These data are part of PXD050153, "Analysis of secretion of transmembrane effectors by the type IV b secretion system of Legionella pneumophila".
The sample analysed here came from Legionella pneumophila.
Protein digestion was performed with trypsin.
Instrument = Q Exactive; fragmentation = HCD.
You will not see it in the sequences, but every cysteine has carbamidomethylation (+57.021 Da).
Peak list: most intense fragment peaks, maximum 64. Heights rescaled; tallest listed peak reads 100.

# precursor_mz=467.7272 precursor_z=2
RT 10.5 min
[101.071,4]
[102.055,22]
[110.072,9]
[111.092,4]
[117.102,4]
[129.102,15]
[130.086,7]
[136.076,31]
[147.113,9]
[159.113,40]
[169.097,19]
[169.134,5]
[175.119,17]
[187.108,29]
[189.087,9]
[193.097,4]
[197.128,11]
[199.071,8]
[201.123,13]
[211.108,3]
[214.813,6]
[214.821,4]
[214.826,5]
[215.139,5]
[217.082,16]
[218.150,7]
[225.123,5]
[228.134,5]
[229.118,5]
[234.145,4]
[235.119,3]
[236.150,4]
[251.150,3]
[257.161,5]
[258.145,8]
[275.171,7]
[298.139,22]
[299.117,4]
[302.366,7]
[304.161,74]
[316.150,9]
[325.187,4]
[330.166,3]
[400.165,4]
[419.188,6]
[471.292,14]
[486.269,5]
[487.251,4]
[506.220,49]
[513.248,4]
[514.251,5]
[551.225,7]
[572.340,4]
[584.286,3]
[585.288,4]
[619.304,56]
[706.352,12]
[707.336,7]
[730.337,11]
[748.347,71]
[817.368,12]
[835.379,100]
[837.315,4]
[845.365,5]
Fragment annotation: 102.055 imm(E); 159.113 a2; 169.097 b2-H2O; 175.119 y1; 187.108 b2; 189.087 internal SE-CO; 199.071 internal SE-H2O; 201.123 internal LS; 217.082 internal SE; 298.139 b3-H2O; 304.161 y2; 316.150 b3; 330.166 internal SEL; 419.188 y3; 506.220 y4; 619.304 y5; 730.337 y6-H2O; 748.347 y6; 817.368 y7-H2O; 835.379 y7
Rank 1: VSELSDER [firm, 99%]
Calculated monoisotopic mass: 933.4403 Da; Mass error: -0.5 ppm; Intensity explained: 68%; Precursor neutral mass: 933.440 Da; Order taken from the database: none